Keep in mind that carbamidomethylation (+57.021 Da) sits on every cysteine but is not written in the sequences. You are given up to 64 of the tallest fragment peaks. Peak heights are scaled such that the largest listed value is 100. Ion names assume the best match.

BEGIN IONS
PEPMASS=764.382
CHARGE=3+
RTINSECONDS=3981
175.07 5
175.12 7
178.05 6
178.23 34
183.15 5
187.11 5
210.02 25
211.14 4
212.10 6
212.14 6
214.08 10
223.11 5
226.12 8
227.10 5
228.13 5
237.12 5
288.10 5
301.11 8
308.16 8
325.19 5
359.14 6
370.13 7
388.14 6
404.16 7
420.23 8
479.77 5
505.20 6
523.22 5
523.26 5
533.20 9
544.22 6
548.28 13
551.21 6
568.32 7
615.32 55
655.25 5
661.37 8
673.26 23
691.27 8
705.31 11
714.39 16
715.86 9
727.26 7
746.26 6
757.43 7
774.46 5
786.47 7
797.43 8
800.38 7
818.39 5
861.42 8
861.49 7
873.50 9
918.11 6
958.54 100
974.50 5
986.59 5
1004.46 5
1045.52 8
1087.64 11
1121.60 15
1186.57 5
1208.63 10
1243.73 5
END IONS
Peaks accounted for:
175.12 y1
615.32 y5
308.16 y5++
714.39 y6
861.42 y7
211.14 b2
818.39 b7
1045.52 b9
797.43 y7-CH4SO
800.38 b7-H2O
1186.57 b11-NH3
183.15 a2
325.19 internal-VPQ
705.31 internal-PEEFTT
ID: IPEEFTTVQASNLM[Oxidation]VPQTNR
Estimated probability: 90%
Modified residues: oxidation on M14; Matched intensity: 23%; Bond coverage: 7 of 19; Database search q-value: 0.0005
Another precursor seems to contribute: SSGSSYPSLLQCLK, charge 2, m/z 763.88; its peaks: b2 175.07, y3 420.23, y4 548.28, y5 661.37, y6 774.46, y8 958.54, y9 1121.60, y10 1208.63

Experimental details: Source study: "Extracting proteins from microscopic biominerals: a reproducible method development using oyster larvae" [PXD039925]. organism=Magallana hongkongensis. Sample conditions: material: larval shell; time: larva. The enzyme used for digestion was trypsin. The measurements used Orbitrap Fusion Lumos as the mass spectrometer and HCD for fragmentation.